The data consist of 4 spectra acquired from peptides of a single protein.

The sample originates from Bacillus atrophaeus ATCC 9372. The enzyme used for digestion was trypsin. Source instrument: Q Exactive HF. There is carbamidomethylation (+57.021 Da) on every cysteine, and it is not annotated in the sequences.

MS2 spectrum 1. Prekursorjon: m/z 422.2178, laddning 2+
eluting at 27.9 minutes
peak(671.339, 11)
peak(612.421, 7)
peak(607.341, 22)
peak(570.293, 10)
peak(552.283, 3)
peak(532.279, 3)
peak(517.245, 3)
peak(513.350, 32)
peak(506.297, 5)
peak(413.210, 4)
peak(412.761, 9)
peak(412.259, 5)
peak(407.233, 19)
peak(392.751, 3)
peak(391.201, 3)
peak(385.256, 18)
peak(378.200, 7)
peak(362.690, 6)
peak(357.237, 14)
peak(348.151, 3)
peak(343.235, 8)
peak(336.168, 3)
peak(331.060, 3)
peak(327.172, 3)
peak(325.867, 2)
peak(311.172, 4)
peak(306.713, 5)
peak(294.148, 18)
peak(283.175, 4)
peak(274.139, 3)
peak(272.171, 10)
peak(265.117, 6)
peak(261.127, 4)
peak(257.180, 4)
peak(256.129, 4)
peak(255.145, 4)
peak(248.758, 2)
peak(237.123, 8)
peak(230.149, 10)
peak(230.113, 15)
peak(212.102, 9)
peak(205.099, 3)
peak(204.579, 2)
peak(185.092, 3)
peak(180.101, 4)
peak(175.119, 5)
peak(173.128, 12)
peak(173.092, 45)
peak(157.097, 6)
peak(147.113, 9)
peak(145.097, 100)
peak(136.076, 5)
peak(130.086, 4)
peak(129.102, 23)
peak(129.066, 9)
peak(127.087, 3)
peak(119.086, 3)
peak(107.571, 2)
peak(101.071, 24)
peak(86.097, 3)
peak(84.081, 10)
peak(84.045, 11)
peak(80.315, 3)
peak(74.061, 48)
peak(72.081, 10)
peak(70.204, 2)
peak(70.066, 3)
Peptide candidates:
#1 TATYLM(+15.99)K | 99%
Assigned peaks: 74.06 a_1, 84.08 imm(K-17), 86.10 imm(L/I), 129.10 y_1-18, 130.09 y_1-17, 136.08 imm(Y), 145.10 a_2, 147.11 y_1, 173.09 b_2, 230.15 y_2-64, 237.12 internal-TY-28, 256.13 b_3-18, 261.13 internal-LM(+15.99), 265.12 internal-TY, 274.14 b_3, 294.15 y_2, 327.17 y_5-18^2+, 343.24 y_3-64, 362.69 y_6-18^2+, 378.20 internal-TYL, 407.23 y_3, 413.21 precursor-18^2+, 506.30 y_4-64, 532.28 b_5-18, 552.28 y_4-18, 570.29 y_4, 607.34 y_5-64, 671.34 y_5
Probably co-isolated: GATVKIPR, charge 2, m/z 421.27; its peaks: 129.07 b_2, 175.12 y_1, 230.11 b_3, 272.17 y_2, 385.26 y_3, 513.35 y_4, 612.42 y_5

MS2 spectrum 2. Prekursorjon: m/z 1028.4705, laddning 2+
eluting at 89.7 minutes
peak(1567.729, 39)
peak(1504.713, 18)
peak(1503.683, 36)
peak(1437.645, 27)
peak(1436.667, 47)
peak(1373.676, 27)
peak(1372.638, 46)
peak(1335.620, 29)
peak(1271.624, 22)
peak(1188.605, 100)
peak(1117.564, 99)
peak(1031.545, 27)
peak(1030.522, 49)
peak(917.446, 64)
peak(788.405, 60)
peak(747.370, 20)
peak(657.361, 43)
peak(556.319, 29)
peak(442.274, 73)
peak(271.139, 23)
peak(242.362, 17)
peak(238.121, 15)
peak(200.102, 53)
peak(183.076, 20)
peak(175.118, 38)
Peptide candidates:
#1 AQASMMTM(+15.99)ASLEMTNPAVR | 99%
Assigned peaks: 175.12 y_1, 183.08 b_2-17, 200.10 b_2, 271.14 b_3, 442.27 y_4, 556.32 y_5, 657.36 y_6, 788.41 y_7, 917.45 y_8, 1030.52 y_9, 1117.56 y_10, 1188.61 y_11, 1335.62 y_12, 1436.67 y_13, 1567.73 y_14

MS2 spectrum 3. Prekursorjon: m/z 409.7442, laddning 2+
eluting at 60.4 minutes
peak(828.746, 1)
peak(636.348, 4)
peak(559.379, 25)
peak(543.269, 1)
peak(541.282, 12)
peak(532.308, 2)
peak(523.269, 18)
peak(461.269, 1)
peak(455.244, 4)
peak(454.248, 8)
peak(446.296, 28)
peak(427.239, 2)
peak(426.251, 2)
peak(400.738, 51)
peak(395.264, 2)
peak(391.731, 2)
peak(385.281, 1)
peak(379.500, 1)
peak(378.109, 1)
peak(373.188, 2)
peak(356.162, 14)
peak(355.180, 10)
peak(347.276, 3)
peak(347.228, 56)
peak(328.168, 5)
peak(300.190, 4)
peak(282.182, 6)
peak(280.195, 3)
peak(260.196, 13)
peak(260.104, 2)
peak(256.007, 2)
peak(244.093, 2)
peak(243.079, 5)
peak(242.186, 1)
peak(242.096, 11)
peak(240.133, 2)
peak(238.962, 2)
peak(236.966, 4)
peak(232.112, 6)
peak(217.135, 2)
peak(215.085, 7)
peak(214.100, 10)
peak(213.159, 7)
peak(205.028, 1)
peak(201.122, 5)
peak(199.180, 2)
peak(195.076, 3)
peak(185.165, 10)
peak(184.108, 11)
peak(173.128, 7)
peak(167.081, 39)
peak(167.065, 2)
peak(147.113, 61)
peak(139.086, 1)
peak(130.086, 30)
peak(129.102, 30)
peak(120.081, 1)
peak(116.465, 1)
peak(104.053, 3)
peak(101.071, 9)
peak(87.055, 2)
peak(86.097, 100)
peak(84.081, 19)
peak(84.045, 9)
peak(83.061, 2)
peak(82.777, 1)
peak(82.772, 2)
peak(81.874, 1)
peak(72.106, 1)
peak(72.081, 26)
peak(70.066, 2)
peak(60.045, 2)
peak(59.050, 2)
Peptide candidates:
#1 QMLVSIK | 99%
Assigned peaks: 60.05 imm(S), 72.08 imm(V), 84.05 imm(Q-17), 84.08 imm(K-17), 86.10 imm(L/I), 101.07 a_1, 104.05 imm(M), 129.10 y_1-18, 130.09 y_1-17, 147.11 y_1, 173.13 internal-SI-28, 185.17 internal-LV-28, 201.12 internal-SI, 213.16 internal-LV, 232.11 a_2, 242.10 b_2-18, 242.19 y_2-18, 243.08 b_2-17, 260.10 b_2, 260.20 y_2, 280.20 y_5^2+, 282.18 internal-LVS-18, 300.19 internal-LVS, 347.23 y_3, 355.18 b_3-18, 356.16 b_3-17, 373.19 b_3, 400.74 precursor-18^2+, 446.30 y_4, 454.25 b_4-18, 541.28 b_5-18, 559.38 y_5

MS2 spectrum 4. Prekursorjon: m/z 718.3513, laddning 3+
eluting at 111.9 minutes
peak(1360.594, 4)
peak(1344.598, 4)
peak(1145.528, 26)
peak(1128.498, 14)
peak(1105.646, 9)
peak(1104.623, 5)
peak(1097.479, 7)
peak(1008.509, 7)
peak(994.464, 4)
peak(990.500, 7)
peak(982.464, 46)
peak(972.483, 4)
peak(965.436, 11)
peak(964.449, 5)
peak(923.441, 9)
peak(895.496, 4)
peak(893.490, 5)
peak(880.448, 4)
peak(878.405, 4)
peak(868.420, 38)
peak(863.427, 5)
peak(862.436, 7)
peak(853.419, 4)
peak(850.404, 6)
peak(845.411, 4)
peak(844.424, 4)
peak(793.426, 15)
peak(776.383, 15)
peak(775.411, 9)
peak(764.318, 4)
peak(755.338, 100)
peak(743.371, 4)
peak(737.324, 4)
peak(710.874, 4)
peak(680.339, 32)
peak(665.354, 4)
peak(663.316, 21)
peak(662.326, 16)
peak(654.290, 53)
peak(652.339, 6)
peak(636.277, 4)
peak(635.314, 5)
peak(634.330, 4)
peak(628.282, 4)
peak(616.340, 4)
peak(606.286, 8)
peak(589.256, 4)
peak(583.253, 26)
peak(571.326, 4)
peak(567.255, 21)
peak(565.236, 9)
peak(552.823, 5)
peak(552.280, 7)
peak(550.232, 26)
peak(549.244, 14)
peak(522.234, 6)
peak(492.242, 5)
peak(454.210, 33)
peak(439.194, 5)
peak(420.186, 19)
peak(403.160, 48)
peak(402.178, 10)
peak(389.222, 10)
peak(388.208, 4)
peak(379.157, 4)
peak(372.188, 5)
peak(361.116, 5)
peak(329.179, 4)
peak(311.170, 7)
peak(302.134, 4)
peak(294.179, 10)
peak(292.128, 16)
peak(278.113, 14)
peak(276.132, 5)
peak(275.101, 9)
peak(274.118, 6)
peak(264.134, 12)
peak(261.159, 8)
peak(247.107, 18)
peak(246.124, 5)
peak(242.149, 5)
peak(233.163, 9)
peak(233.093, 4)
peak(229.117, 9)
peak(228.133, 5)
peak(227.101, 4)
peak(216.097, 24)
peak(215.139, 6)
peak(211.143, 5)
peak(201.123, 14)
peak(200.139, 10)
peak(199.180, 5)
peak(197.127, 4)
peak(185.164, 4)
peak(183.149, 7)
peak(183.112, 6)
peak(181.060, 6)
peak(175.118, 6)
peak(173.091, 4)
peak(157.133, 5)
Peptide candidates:
#1 QYQFILSQYNLTAECFK | 99%
Assigned peaks: 173.09 internal-TA, 183.11 internal-LS-18, 197.13 internal-LT-18, 200.14 internal-NL-28, 201.12 internal-LS, 215.14 internal-LT, 216.10 internal-SQ, 228.13 internal-NL, 233.16 internal-FI-28, 261.16 internal-FI, 264.13 a_2, 274.12 b_2-18, 275.10 b_2-17, 276.13 internal-QF, 278.11 internal-YN, 292.13 b_2, 294.18 y_2, 302.13 internal-TAE, 311.17 internal-LSQ-18, 329.18 internal-LSQ, 361.12 internal-AEC, 379.16 internal-SQY, 402.18 b_3-18, 403.16 b_3-17, 420.19 b_3, 439.19 internal-YQF, 454.21 y_3, 492.24 internal-LSQY, 549.24 b_4-18, 550.23 b_4-17, 552.28 internal-YQFI, 567.26 b_4, 583.25 y_4, 636.28 y_5-18, 652.34 a_5, 654.29 y_5, 662.33 b_5-18, 663.32 b_5-17, 680.34 b_5, 737.32 y_6-18, 755.34 y_6, 775.41 b_6-18, 793.43 b_6, 850.40 y_7-18, 862.44 b_7-18, 863.43 b_7-17, 868.42 y_7, 880.45 b_7, 964.45 y_8-18, 965.44 y_8-17, 982.46 y_8, 990.50 b_8-18, 1008.51 b_8, 1128.50 y_9-17, 1145.53 y_9

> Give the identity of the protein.
Spore coat protein (BATR1942_02180, A0ABM5LUP9).

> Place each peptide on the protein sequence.
QYQFILSQYNLTAECFK (37-53), TATYLMK (62-68), QMLVSIK (100-106), AQASMMTMASLEMTNPAVR (107-125).

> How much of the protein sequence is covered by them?
The protein has 191 residues and they cover 50 of them (26%).